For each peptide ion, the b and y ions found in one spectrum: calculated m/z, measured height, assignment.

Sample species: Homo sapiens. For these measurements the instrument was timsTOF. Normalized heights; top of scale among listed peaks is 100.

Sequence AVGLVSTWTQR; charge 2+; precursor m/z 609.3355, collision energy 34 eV
228.134: 18 "b3+", 303.178: 4 "y2+", 341.218: 10 "b4+"
404.225: 9 "y3+", 440.287: 9 "b5+", 527.319: 8 "b6+"
590.305: 32 "y4+", 628.366: 11 "b7+", 691.352: 27 "y5+"
778.384: 100 "y6+", 814.446: 4 "b8+", 877.453: 75 "y7+"
990.537: 7 "y8+", 1047.558: 39 "y9+"

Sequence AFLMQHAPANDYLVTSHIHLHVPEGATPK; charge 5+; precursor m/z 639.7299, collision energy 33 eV
219.113: 65 "b2+", 244.166: 34 "y2+", 332.197: 78 "b3+"
345.213: 38 "y3+", 350.187: 98 "y7++", 416.250: 53 "y4+"
448.726: 50 "b8++", 463.237: 18 "b4+", 473.272: 36 "y5+"
524.793: 46 "y10++", 591.296: 25 "b5+", 593.322: 62 "y11++"
598.779: 75 "b11++", 602.314: 25 "y6+", 649.864: 69 "y12++"
699.367: 100 "y7+", 718.394: 72 "y13++", 728.355: 36 "b6+"
761.910: 13 "y14++", 786.387: 30 "b14++", 798.436: 53 "y8+"
799.392: 23 "b7+", 812.434: 76 "y15++", 861.968: 75 "y16++"
896.445: 69 "b8+", 918.510: 40 "y17++", 935.495: 43 "y9+"
1000.042: 19 "y18++", 1048.579: 32 "y10+", 1057.555: 18 "y19++"
1081.525: 43 "b10+", 1185.637: 28 "y11+", 1196.552: 39 "b11+"
1199.100: 51 "b21++", 1359.615: 36 "b12+", 1366.699: 19 "y25++"

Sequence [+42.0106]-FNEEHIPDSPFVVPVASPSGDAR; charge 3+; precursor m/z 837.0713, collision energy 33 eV
418.204: 40 "y4+", 478.743: 100 "y10++", 528.278: 44 "y11++"
556.238: 55 "b9++", 602.289: 23 "y6+", 604.765: 33 "b10++"
678.299: 83 "b11++", 689.321: 43 "y7+", 699.273: 31 "b5+"
727.833: 50 "b12++", 760.358: 17 "y8+", 777.367: 42 "b13++"
812.357: 25 "b6+", 825.894: 26 "b14++", 859.427: 47 "y9+"
956.480: 83 "y10+", 974.500: 30 "y19++", 1055.548: 19 "y11+"
1111.469: 26 "b9+", 1355.590: 12 "b11+", 1454.659: 26 "b12+"
1553.727: 11 "b13+"

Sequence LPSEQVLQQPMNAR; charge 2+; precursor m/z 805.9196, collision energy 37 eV
246.156: 19 "y2+", 360.199: 15 "y3+", 427.219: 20 "b4+"
491.239: 11 "y4+", 555.277: 19 "b5+", 588.292: 41 "y5+"
654.346: 100 "b6+", 716.351: 30 "y6+", 767.430: 10 "b7+"
844.409: 19 "y7+", 895.488: 23 "b8+", 957.493: 37 "y8+"
1023.547: 16 "b9+", 1056.562: 23 "y9+", 1184.620: 35 "y10+"
1400.695: 11 "y12+"

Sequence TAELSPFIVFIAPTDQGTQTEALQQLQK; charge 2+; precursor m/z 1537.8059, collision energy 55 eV
516.314: 30 "y4+", 644.373: 37 "y5+", 746.372: 29 "b7+"
757.457: 35 "y6+", 859.456: 100 "b8+", 957.536: 31 "y8+"
958.524: 35 "b9+", 1058.584: 30 "y9+", 1105.593: 46 "b10+"
1218.677: 49 "b11+", 1287.690: 29 "y11+", 1289.714: 27 "b12+"
1472.770: 40 "y13+"